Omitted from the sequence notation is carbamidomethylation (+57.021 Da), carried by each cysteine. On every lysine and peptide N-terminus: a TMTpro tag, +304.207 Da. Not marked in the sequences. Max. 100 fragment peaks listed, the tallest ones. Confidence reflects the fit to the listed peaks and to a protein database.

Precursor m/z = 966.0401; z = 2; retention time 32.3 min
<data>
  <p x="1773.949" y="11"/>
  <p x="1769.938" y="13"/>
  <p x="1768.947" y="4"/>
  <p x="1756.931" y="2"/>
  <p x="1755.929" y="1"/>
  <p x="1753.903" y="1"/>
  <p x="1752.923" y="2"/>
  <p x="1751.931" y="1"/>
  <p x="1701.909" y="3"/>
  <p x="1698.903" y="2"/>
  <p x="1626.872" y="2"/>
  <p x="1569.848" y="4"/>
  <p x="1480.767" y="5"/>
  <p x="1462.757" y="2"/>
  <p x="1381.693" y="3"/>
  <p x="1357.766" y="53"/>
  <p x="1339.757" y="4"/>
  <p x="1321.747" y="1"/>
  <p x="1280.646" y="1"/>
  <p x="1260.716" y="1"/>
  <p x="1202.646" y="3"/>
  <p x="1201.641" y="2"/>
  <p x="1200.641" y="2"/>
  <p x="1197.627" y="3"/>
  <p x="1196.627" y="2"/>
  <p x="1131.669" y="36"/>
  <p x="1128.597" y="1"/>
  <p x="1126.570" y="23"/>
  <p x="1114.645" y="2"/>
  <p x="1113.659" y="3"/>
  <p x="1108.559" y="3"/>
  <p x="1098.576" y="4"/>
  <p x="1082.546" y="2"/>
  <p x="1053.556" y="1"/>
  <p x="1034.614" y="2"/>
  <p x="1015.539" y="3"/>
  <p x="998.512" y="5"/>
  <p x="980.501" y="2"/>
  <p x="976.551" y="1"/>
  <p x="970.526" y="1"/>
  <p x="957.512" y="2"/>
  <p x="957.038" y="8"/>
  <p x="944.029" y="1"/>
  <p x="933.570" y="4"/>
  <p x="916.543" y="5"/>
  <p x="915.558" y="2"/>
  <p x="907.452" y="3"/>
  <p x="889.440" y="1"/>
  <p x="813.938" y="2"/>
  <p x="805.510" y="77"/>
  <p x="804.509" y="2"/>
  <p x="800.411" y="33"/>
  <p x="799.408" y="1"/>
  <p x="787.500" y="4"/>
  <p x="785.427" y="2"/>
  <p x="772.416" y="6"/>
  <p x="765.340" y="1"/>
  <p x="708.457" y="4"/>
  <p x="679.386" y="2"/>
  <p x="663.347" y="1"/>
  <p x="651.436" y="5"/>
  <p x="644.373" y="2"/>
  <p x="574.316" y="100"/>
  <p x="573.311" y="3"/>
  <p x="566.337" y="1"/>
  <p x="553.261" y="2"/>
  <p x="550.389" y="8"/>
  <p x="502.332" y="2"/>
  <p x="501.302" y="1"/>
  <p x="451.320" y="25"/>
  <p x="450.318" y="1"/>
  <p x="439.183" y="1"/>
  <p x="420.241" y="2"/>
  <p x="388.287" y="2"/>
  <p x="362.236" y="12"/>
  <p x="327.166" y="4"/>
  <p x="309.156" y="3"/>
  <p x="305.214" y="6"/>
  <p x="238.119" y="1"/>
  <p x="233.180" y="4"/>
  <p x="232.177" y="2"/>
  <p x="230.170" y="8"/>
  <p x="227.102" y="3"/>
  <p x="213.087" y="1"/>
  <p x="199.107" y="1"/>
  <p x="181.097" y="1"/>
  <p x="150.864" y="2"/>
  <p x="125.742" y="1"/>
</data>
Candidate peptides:
* GPDPEPTQPGTVK [99%]
Calculated mass: 1930.0657 Da; Precursor mass error: -0.0 ppm; Intensity explained: 81%; Protein: Neural cell adhesion molecule 1 (Ncam1, P13595); Protein's organism: Mus musculus
Matched peaks:
m/z 451.320: y1
m/z 550.389: y2
m/z 651.436: y3
m/z 708.457: y4
m/z 805.510: y5
m/z 933.570: y6
m/z 1034.614: y7
m/z 1131.669: y8
m/z 566.337: y8²⁺
m/z 1260.716: y9
m/z 1357.766: y10
m/z 679.386: y10²⁺
m/z 1569.848: y12
m/z 785.427: y12²⁺
m/z 362.236: b1
m/z 574.316: b3
m/z 800.411: b5
m/z 998.512: b7
m/z 1126.570: b8
m/z 1280.646: b10
m/z 1381.693: b11
m/z 1480.767: b12
m/z 787.500: y5-H2O
m/z 915.558: y6-H2O
m/z 916.543: y6-NH3
m/z 1113.659: y8-H2O
m/z 1114.645: y8-NH3
m/z 1339.757: y10-H2O
m/z 980.501: b7-H2O
m/z 1108.559: b8-H2O
m/z 1462.757: b12-H2O
m/z 772.416: a5
m/z 1098.576: a8
m/z 957.038: precursor-H2O²⁺
m/z 181.097: internal PT-H2O
m/z 199.107: internal PT
m/z 213.087: internal PD
m/z 227.102: internal PE
m/z 309.156: internal PTQ-H2O
m/z 327.166: internal PTQ
m/z 439.183: internal PDPE
m/z 553.261: internal PEPTQ
m/z 305.214: whole tag

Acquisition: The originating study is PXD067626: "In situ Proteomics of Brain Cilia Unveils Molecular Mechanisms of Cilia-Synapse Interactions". The sample under study is from Mus musculus. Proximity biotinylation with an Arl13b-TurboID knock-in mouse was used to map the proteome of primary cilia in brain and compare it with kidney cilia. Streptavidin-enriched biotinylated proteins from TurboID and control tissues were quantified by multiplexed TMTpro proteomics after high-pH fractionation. Protease used: trypsin. Fragment ions were generated by HCD.